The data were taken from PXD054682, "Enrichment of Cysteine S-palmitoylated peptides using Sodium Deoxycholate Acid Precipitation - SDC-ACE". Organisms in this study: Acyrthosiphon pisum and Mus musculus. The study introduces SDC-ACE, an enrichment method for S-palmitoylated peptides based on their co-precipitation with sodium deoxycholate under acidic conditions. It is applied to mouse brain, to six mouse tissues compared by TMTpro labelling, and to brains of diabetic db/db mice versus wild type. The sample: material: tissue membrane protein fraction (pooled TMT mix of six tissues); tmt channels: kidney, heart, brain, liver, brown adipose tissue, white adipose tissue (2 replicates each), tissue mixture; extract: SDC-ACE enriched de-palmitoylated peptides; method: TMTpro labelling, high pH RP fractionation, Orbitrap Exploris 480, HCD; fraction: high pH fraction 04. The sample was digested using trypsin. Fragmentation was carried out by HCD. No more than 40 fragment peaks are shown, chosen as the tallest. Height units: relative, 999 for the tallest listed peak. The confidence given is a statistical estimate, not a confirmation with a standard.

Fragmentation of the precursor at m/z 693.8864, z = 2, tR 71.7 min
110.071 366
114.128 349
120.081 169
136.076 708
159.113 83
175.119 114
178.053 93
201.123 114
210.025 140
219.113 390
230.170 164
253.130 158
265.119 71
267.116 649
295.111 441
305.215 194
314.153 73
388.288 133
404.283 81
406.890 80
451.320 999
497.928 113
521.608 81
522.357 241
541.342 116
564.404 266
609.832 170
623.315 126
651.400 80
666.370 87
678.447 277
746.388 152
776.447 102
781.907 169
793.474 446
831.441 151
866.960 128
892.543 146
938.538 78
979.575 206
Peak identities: {"451.320": "y1+", "564.404": "y2+", "678.447": "y3+", "793.474": "y4+", "892.543": "y5+", "979.575": "y6+", "295.111": "b2+", "776.447": "y4-NH3+", "267.116": "a2+", "201.123": "internal-LS", "136.076": "imm Y", "305.215": "intact tag"}
Leading candidate: YMLSVDNLK[TMTpro] (99%)
Chemical formula: C56[13C]7H104N12[15N]2O18S
Calculated monoisotopic mass: 1385.7549 Da
Precursor error: +2.4 ppm
Protein: Dynamin-1 (Dnm1, P39053)
Position in protein: 563-571
Protein's organism: Mus musculus